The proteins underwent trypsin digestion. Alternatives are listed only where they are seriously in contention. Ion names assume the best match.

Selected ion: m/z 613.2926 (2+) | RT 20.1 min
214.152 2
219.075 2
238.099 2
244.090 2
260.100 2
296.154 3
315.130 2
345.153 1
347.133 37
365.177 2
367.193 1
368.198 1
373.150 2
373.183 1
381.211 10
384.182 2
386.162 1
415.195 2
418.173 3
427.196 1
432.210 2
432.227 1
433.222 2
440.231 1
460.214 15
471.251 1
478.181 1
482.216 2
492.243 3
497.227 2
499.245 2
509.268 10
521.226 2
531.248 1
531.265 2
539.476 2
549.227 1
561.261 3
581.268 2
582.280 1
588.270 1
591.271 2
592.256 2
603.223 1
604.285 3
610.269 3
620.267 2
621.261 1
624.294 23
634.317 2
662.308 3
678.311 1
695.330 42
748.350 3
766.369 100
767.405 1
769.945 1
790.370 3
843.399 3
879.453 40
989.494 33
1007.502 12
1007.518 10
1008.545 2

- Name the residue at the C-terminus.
  Lysine (K)

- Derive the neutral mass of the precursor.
  1224.571 Da = 2 × (m/z − 1.00728).

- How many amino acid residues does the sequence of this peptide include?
  11 amino acid residues.

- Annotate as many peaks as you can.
  381.211 = y3 +YAK, 509.268 = y4 +Q, 624.294 = y5 +D, 695.330 = y6 +A, 766.369 = y7 +A, 879.453 = y8 +I, 440.231 = y8++, 1007.518 = y9 +Q, 219.075 = b2 +SM, 347.133 = b3 +Q, 460.214 = b4 +I, 531.265 = b5 +A, 492.243 = y4-NH3, 678.311 = y6-NH3, 748.350 = y7-H2O, 989.494 = y9-H2O, 561.261 = y10-NH3++, 432.227 = a4, 604.285 = precursor-H2O++, 244.090 = DQ internal, 315.130 = ADQ internal, 386.162 = AADQ internal

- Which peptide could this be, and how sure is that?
  SMQIAADQYAK
How sure: high, 99%

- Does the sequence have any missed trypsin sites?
  Missed sites: 0.

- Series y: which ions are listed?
  y3, y4, y5, y6, y7, y8 and y9.